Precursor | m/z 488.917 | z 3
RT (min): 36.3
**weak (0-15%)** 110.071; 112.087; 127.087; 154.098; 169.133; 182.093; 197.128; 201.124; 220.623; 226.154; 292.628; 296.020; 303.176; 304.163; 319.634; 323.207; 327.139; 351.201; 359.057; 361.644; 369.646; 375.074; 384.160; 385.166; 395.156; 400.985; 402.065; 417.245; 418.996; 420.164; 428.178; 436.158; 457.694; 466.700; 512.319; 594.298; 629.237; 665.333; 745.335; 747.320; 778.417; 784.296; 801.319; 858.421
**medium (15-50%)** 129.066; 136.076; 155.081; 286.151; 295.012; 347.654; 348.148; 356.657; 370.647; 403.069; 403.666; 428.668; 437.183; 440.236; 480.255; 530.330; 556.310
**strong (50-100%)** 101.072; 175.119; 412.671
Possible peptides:
#1 GAQPGPVLSW(diox)HQR, 90%
Elemental formula: C64H97N21O19; Backbone bonds with an ion: 6 of 12; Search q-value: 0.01; Source protein: Receptor-like cytoplasmic kinase 1 (CARK1, Q9LUT0); Protein positions: 161-173; Taxon: Arabidopsis thaliana; Order taken from the database: G1-A2, Q3-V7, S9-W10
Labelled peaks: 175.119 y(1), 303.176 y(2), 440.236 y(3), 220.623 y(3)(2+), 745.335 y(5), 858.421 y(6), 129.066 b(2), 286.151 y(2)-17, 101.072 a(2), 351.201 internal PGPV, 110.071 immonium H, 112.087 immonium R-17

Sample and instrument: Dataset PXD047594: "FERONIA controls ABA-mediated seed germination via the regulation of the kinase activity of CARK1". Organism: Arabidopsis thaliana. Sample details: material: immunoprecipitated protein; extract: immunoprecipitation, tryptic digest. The protein sample was treated with trypsin for digestion. Note that the data were acquired on Q Exactive HF with HCD fragmentation.